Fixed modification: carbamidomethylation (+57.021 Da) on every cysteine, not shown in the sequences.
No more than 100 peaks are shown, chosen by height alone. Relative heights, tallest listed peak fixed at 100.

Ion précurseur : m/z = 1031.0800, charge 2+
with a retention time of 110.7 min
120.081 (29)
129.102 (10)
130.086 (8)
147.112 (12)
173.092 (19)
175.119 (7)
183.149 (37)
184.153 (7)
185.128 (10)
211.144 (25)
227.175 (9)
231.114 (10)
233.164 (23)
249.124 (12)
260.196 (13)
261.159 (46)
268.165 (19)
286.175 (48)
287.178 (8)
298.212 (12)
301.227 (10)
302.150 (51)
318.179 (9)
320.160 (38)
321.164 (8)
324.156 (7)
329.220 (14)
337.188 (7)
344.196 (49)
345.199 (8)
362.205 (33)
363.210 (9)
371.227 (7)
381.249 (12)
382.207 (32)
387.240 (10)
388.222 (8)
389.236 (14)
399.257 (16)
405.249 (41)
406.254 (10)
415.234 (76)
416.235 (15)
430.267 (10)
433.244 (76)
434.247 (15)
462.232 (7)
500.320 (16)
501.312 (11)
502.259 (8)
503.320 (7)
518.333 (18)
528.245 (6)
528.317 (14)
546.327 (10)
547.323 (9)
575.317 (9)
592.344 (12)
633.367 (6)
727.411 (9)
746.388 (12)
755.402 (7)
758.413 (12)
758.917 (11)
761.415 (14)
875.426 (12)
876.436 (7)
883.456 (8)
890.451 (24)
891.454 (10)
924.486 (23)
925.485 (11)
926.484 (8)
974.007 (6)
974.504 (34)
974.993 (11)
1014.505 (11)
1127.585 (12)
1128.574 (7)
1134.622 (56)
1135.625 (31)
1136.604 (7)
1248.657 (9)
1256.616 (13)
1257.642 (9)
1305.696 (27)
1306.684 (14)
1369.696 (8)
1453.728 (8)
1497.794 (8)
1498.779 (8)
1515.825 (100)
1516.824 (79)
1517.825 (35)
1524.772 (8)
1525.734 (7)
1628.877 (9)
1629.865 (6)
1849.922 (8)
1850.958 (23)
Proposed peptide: IFTALPLGNPIYQMLELK, 99%
Calculated monoisotopic mass: 2060.1380 Da; Precursor error: +3.6 ppm; Bonds covered: 13 of 17; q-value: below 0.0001; Source protein: Fucose-1-phosphate guanylyltransferase (FPGT, O14772); Protein positions: 143-160
Fragment assignments: 120.081 F immonium, 129.102 y1-H2O, 130.086 y1-NH3, 147.112 y1, 173.092 int. TA, 183.149 int. LP-CO, 184.153 int. LP-CO M+1, 185.128 int. AL, 211.144 int. LP, 231.114 int. FT-H2O, 233.164 a2, 249.124 int. FT, 260.196 y2, 261.159 b2, 268.165 int. PLG, 286.175 int. TAL, 287.178 int. TAL M+1, 302.150 int. FTA-H2O, 320.160 int. FTA, 321.164 int. FTA M+1, 344.196 b3-H2O, 345.199 b3-H2O M+1, 362.205 b3, 363.210 b3 M+1, 371.227 y3-H2O, 381.249 int. LPLG, 382.207 int. PLGN, 389.236 y3, 405.249 a4, 406.254 a4 M+1, 415.234 b4-H2O, 416.235 b4-H2O M+1, 433.244 b4, 434.247 b4 M+1, 518.333 a5, 528.317 b5-H2O, 546.327 b5, 592.344 int. PLGNPI, 633.367 y5, 746.388 int. PIYQML, 758.413 y13++, 758.917 y13++ M+1, 761.415 y6, 924.486 y7, 925.485 y7 M+1, 926.484 y7 M+2, 1134.622 y9, 1135.625 y9 M+1, 1248.657 y10, 1305.696 y11, 1497.794 y13-H2O, 1498.779 y13-NH3, 1515.825 y13, 1516.824 y13 M+1, 1517.825 y13 M+2, 1628.877 y14

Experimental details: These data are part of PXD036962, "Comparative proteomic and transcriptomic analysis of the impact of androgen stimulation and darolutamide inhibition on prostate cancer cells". Sampled organism(s): Homo sapiens. The sample: strain: VCaP; material: prostate cancer cell line. The digestion used trypsin. Mass spectrometer: Q Exactive Plus. Fragmentation method: HCD.